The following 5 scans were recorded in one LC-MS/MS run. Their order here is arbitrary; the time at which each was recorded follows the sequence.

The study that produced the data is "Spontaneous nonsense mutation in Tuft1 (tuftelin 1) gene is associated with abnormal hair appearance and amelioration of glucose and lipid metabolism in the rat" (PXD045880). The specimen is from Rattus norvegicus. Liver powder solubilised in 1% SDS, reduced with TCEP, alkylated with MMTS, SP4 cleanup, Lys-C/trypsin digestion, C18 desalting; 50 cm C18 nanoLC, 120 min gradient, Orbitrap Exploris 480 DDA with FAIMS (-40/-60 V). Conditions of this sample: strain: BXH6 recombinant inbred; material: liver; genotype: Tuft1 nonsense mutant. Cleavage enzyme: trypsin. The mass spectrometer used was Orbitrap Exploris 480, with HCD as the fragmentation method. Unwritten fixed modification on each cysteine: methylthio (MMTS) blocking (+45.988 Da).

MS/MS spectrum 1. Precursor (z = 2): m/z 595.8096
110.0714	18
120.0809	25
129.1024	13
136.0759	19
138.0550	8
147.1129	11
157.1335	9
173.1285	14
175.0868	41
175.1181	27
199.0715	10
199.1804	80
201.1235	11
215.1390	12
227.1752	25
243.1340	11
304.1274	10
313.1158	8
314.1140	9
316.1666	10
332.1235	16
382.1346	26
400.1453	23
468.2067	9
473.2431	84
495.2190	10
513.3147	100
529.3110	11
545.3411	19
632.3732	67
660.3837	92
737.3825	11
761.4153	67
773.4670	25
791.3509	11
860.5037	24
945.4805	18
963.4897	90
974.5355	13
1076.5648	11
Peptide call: ESNSLFPAGIR 99%
Peak annotations:
120.0809: Imm-F
175.1181: y1
199.0715: b2-H2O
313.1158: b3-H2O
316.1666: internal-FPA
400.1453: b4-H2O
513.3147: y5
660.3837: y6
773.4670: y7
860.5037: y8
974.5355: y9
Elution time: 68.4 minutes

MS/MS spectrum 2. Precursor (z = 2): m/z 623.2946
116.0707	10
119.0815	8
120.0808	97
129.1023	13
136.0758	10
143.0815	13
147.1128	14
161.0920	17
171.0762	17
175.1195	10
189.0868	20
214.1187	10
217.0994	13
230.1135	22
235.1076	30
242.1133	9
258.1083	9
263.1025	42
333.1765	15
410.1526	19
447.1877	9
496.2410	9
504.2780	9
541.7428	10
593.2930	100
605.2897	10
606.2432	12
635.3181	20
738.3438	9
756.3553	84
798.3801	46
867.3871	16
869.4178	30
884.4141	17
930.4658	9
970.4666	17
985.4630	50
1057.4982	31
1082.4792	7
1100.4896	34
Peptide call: STSTAYMELSR 99%
Peak annotations:
136.0758: Imm-Y
161.0920: a2
171.0762: b2-H2O
175.1195: y1
189.0868: b2
258.1083: b3-H2O
504.2780: y4
635.3181: y5
798.3801: y6
869.4178: y7
970.4666: y8
1057.4982: y9
Elution time: 46.4 minutes

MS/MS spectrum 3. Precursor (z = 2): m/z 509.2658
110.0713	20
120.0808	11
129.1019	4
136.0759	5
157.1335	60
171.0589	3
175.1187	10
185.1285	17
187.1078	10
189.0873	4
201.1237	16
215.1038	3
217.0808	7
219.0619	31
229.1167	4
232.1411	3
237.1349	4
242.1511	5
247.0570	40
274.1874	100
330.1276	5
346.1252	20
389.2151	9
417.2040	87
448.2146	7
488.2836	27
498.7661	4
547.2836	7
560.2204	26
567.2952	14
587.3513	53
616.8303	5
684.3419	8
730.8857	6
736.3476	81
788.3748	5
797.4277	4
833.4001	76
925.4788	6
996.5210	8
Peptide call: ALPCVVDVR 99%
Peak annotations:
157.1335: a2
175.1187: y1
185.1285: b2
187.1078: internal-VD-CO
215.1038: internal-VD
219.0619: internal-PC-CO
247.0570: internal-PC
274.1874: y2
346.1252: internal-PCV
389.2151: y3
417.2040: y7²⁺
488.2836: y4
560.2204: internal-PCVVD
587.3513: y5
736.3476: y6
833.4001: y7
Elution time: 80.8 minutes

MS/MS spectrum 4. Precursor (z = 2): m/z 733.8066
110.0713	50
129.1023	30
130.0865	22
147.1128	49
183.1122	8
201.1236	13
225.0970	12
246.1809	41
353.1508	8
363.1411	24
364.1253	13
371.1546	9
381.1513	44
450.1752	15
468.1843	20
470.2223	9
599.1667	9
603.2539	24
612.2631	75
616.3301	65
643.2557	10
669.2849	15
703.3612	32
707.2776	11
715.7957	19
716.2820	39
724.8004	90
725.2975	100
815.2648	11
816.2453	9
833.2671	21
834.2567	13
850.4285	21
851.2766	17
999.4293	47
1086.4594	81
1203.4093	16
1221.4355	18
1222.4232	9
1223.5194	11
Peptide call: ENHSCFSPGSEVK 99%
Peak annotations:
110.0713: Imm-H
129.1023: y1-H2O
130.0865: y1-NH3
147.1128: y1
225.0970: internal-HS
246.1809: y2
363.1411: b3-H2O
364.1253: b3-NH3
371.1546: internal-PGSE
381.1513: b3
450.1752: b4-H2O
468.1843: b4
470.2223: internal-PGSEV
599.1667: b5-H2O
603.2539: y11-H2O²⁺
612.2631: y11²⁺
616.3301: y6
669.2849: y12²⁺
703.3612: y7
724.8004: prec-H2O²⁺
725.2975: prec-NH3²⁺
833.2671: b7-H2O
834.2567: b7-NH3
850.4285: y8
851.2766: b7
999.4293: y9
1086.4594: y10
1203.4093: b11-H2O
1221.4355: b11
1223.5194: y11
Elution time: 37.9 minutes

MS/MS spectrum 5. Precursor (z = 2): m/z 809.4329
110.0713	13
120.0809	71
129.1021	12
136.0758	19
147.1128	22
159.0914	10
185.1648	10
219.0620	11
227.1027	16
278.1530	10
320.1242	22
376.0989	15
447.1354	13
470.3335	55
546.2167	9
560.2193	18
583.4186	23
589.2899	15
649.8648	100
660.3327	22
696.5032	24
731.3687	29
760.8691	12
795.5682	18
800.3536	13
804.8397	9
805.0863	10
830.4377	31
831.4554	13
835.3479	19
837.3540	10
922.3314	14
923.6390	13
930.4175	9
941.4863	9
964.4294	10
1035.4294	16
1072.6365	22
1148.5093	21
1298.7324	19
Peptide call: FGDPECQVILPLLK 90%
Peak annotations:
120.0809: Imm-F
129.1021: y1-H2O
147.1128: y1
227.1027: internal-PE
320.1242: b3
376.0989: internal-PEC
470.3335: y4
546.2167: b5
583.4186: y5
649.8648: y11²⁺
696.5032: y6
795.5682: y7
923.6390: y8
1035.4294: b9
1072.6365: y9
1148.5093: b10
1298.7324: y11
Elution time: 126.2 minutes